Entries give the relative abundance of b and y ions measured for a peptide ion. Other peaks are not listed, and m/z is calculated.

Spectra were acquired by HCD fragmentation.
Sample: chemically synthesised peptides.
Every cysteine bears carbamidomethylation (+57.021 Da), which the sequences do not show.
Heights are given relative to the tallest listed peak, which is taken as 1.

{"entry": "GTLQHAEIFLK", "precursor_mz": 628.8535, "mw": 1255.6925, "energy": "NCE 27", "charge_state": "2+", "productMz": [147.113,159.076,260.197,272.160,400.219,407.265,425.725,429.248,493.277,499.259,520.349,537.278,549.819,555.801,600.343,608.315,649.392,720.429,737.358,850.442,857.488,985.547,997.510,1098.631,1110.594], "intensity": [0.470,0.070,0.370,0.080,0.090,0.270,0.030,0.220,0.180,0.080,0.180,0.250,0.480,0.020,0.150,0.160,0.190,0.510,0.280,0.430,1.000,0.270,0.510,0.090,0.310], "label": ["y1","b2","y2","b3","b4","y3","b8++","y7++","y8++","b9++","y4","b5","y9++","b10++","y10++","b6","y5","y6","b7","b8","y7","y8","b9","y9","b10"]}

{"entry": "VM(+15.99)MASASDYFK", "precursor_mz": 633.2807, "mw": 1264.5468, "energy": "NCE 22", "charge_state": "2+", "productMz": [147.113,247.111,294.181,378.152,449.189,457.245,510.229,536.221,572.271,583.746,607.258,659.304,730.341,809.317,817.373,888.410,972.380,1019.450,1119.448,1166.486], "intensity": [0.040,0.500,0.040,0.180,0.130,0.040,0.010,0.020,0.020,0.280,0.020,0.070,0.100,0.010,0.330,0.340,0.010,1.000,0.010,0.020], "label": ["y1","b2","y2","b3","b4","y3","y9++","b5","y4","y10++","b6","y5","y6","b8","y7","y8","b9","y9","b10","y10"]}

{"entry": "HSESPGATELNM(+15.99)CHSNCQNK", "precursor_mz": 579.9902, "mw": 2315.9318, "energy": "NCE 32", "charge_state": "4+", "productMz": [147.113,225.098,261.156,269.616,298.127,333.646,354.141,375.664,384.170,389.214,441.173,444.193,448.691,474.529,524.208,549.245,551.226,562.254,595.247,597.726,626.263,654.748,663.288,666.284,711.290,750.320,775.811,826.335,827.833,861.853,887.379,890.364,896.374,1047.409], "intensity": [0.110,0.190,0.120,0.020,0.060,0.080,0.080,0.070,0.130,0.020,0.590,0.030,0.020,0.030,0.090,0.100,0.080,0.030,1.000,0.160,0.020,0.610,0.090,0.600,0.940,0.290,0.320,0.370,0.080,0.050,0.120,0.080,0.160,0.080], "label": ["y1","b2","y2","b5++","b6++","b7++","b3","y6++","b8++","y3","b4","y7++","b9++","y11+++","y8++","y4","y13+++","b11++","b6","y9++","y16+++","y10++","y5","b7","y11++","y6","y12++","y13++","b15++","y14++","y7","y15++","b9","y8"]}

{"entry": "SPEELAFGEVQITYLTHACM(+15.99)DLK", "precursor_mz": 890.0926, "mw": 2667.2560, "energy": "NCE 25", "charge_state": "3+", "productMz": [260.197,314.135,443.177,556.261,627.298,774.367,854.923,919.445,947.956,1021.490,1057.008,1113.550,1178.072,1242.593,1267.581], "intensity": [0.125,0.125,0.312,0.375,0.312,0.187,0.062,0.125,0.875,0.937,1.000,0.437,0.250,0.187,0.062], "label": ["y2","b3","b4","b5","b6","b7","y14++","y15++","y16++","y17++","y18++","y19++","y20++","y21++","y10"]}